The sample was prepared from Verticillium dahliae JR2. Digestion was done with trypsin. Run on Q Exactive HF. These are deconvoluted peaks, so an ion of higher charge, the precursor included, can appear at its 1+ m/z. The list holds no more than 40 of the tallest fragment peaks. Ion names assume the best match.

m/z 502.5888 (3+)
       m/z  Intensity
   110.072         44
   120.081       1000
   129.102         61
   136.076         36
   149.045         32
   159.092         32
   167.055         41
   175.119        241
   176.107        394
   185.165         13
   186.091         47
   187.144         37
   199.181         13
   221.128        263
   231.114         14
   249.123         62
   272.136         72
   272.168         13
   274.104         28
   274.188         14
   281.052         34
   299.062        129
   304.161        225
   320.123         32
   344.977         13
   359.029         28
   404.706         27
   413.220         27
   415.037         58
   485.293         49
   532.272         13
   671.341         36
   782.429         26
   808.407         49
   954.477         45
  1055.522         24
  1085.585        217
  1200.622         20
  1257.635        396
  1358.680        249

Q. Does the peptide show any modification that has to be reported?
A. Nope.

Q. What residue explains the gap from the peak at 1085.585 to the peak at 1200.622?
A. Gap of 115.037 observed, consistent with residue mass 115.027 for aspartate (D).

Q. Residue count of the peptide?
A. It has 12 residues.

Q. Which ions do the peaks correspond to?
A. 110.072 = imm H, 120.081 = imm F, 175.119 = y1, 221.128 = a2, 231.114 = b2-H2O, 249.123 = b2, 274.104 = internal TGD, 304.161 = y2, 320.123 = internal GDF, 404.706 = y6-NH3²⁺, 413.220 = y6²⁺, 532.272 = y4, 671.341 = y5-NH3, 808.407 = y6-NH3, 1085.585 = y8, 1200.622 = y9, 1257.635 = y10, 1358.680 = y11

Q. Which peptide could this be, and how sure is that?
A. FTGDFIHRVEER
Confidence: 99%

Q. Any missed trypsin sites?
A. Yes, 1: after R8.

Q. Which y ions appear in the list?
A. y1, y2, y4, y6, y8, y9, y10 and y11.

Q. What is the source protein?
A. Fatty acid synthase subunit beta (VDGE_00631, A0A444S966), residues 1011 to 1022 (shared; other genes: 1).